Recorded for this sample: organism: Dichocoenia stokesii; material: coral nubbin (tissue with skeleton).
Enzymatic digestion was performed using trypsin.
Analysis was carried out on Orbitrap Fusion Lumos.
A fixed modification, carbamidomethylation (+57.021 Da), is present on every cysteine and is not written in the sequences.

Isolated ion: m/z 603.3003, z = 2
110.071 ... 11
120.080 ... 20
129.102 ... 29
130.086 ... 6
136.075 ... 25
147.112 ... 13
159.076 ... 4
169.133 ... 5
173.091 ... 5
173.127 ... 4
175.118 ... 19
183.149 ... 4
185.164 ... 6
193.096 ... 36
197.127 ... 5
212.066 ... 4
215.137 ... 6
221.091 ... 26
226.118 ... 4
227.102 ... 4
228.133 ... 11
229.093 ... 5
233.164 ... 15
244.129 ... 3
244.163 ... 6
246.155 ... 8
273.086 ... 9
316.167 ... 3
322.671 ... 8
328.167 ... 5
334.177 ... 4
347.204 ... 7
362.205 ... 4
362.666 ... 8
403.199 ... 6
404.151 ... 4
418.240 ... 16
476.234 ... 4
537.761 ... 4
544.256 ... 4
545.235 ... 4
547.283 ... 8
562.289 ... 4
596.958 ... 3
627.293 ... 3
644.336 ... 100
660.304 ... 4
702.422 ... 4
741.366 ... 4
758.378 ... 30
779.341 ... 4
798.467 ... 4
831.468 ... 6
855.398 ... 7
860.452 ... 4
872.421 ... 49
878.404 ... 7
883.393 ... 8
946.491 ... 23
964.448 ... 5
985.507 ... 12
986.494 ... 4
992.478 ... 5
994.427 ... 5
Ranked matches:
* GYLNNPEATAR (prob. 99%)
Mass error: +2.0 ppm | Observed mass: 1204.586 Da
Annotated peaks: [(175.118, "y1"), (246.155, "y2"), (347.204, "y3"), (418.240, "y4"), (547.283, "y5"), (644.336, "y6"), (322.671, "y6^2"), (758.378, "y7"), (872.421, "y8"), (985.507, "y9"), (221.091, "b2"), (334.177, "b3"), (855.398, "y8-17"), (316.167, "b3-18"), (544.256, "b5-18"), (545.235, "b5-17"), (193.096, "a2"), (173.091, "int. AT"), (226.118, "int. ATA-18"), (227.102, "int. PE"), (228.133, "int. LN"), (229.093, "int. NN"), (244.129, "int. ATA"), (136.075, "Y immonium")]